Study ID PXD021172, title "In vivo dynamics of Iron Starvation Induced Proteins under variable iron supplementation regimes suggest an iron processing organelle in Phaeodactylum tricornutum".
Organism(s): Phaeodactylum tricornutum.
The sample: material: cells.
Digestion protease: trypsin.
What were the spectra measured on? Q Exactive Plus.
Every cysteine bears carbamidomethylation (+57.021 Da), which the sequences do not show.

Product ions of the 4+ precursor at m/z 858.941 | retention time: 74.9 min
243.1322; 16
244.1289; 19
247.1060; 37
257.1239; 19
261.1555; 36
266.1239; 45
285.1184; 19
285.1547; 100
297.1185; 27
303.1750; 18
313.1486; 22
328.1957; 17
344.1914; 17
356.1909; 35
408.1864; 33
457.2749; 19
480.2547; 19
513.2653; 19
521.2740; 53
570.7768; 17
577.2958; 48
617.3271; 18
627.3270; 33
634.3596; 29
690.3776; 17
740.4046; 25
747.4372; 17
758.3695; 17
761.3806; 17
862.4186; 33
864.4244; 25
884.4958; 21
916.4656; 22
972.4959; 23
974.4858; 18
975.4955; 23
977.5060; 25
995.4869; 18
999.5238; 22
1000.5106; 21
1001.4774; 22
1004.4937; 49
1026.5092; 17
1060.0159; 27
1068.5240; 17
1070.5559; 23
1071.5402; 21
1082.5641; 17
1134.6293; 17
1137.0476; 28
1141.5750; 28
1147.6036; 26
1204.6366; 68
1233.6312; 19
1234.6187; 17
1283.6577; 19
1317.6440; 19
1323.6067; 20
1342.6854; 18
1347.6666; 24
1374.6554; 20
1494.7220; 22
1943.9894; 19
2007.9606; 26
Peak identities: internal EI 243.1322, y2-NH3 244.1289, internal ANA 257.1239, y2 261.1555, internal HQ 266.1239, b3 285.1547, internal QPS 313.1486, a4 328.1957, y3-CH4SO 344.1914, b4 356.1909, y3 408.1864, y4-CH4SO 457.2749, internal TIHQ 480.2547, y4 521.2740, y10++ 617.3271, y5 634.3596, y6 747.4372, y19+++ 758.3695, y7 884.4958, y23+++ 916.4656, y17-CH4SO++ 972.4959, y17-H2O++ 995.4869, y8 999.5238, y17++ 1004.4937, y27+++ 1026.5092, y18-NH3++ 1060.0159, y18++ 1068.5240, y19++ 1137.0476, y10 1233.6312, y22++ 1317.6440, y11 1347.6666, y12 1494.7220, y17-CH4SO 1943.9894, y17 2007.9606
Matches: {"VANAGSSVLFTIHQPSSEIFNSFDHLILM(+15.99)NK": "confident"}
PTMs: oxidation on M29
Elemental formula: C154H238N40O47S
Intensity explained: 55%
Bond coverage: 17 of 30
Protein match: ABC transporter domain-containing protein (PTTT1_LOCUS159, A0A8J9TC08)
Position in protein: 186-216